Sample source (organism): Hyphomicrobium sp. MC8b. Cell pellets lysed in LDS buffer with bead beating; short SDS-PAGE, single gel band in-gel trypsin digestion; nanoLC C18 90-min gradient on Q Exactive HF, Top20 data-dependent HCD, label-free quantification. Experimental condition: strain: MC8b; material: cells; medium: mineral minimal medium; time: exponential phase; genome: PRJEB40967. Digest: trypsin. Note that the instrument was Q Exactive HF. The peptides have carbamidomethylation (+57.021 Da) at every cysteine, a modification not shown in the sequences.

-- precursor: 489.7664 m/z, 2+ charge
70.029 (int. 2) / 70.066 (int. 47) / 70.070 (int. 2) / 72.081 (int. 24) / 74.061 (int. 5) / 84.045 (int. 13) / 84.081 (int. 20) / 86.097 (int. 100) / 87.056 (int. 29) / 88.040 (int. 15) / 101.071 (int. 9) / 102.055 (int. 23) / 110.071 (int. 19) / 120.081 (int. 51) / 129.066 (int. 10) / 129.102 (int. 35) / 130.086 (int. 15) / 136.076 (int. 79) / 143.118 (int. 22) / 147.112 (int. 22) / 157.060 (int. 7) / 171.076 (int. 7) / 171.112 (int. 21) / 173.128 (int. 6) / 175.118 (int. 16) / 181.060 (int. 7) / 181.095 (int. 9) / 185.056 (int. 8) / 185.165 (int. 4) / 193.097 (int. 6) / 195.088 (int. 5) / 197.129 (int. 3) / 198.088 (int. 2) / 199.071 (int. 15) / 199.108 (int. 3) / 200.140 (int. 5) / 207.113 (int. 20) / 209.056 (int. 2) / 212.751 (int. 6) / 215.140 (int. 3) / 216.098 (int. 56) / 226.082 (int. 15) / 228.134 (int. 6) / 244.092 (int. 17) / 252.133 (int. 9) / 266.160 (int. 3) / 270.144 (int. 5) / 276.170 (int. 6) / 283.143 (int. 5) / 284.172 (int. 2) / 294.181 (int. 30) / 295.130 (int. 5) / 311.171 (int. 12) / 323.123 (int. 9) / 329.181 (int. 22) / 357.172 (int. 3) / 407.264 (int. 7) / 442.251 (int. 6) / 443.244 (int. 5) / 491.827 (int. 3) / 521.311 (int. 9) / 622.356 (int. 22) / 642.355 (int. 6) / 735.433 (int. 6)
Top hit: NEITNIFK (99%)
PTMs: none | Elemental formula: C44H71N11O14 | Monoisotopic mass: 977.5182 Da | Cleavages seen: 6 of 7 | Residues whose order the peaks leave open: N1-E2
Marked peaks: 86.097 -> imm L/I | 216.098 -> a2 | 120.081 -> imm F | 129.102 -> y1-H2O | 294.181 -> y2 | 87.056 -> a1 | 102.055 -> imm E | 147.112 -> y1 | 622.356 -> y5 | 329.181 -> a3 | 84.081 -> imm K-NH3 | 244.092 -> b2 | 130.086 -> y1-NH3 | 226.082 -> b2-H2O | 84.045 -> imm E-H2O | 521.311 -> y4 | 407.264 -> y3 | 735.433 -> y6 | 228.134 -> int(NI) | 276.170 -> y2-H2O | 74.061 -> imm T | 200.140 -> int(NI-CO) | 197.129 -> int(IT-H2O) | 357.172 -> b3 | 215.140 -> int(IT)